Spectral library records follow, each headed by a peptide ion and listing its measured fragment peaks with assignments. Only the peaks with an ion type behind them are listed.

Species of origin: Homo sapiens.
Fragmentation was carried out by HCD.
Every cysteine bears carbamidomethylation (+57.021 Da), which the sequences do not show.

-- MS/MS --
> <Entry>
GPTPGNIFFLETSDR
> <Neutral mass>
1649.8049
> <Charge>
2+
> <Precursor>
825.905
120.081[0.03] <F immonium>;
127.086[0.13] <a2>;
155.080[0.23] <b2>;
175.118[0.13] <y1>;
228.134[0.07] <a3>;
238.118[0.11] <b3-H2O>;
256.128[0.15] <b3>;
269.123[0.25] <int. PGN>;
377.177[0.05] <y3>;
382.207[0.17] <int. PGNI>;
478.224[0.17] <y4>;
507.218[0.10] <b6-NH3>;
529.274[0.06] <int. PGNIF>;
607.266[0.17] <y5>;
620.303[0.11] <b7-NH3>;
676.339[0.06] <int. PGNIFF>;
689.829[0.07] <y12-NH3^2>;
698.345[0.72] <y12^2>;
720.347[0.22] <y6>;
739.862[0.12] <y13-H2O^2>;
748.866[0.03] <y13^2>;
816.896[0.04] <prec-H2O^2>;
867.415[0.45] <y7>;
1014.484[1.00] <y8>;
1127.568[0.20] <y9>;
1241.613[0.16] <y10>;
1298.631[0.17] <y11>;
1395.685[0.47] <y12>;
1496.730[0.07] <y13>
Certainty: 99%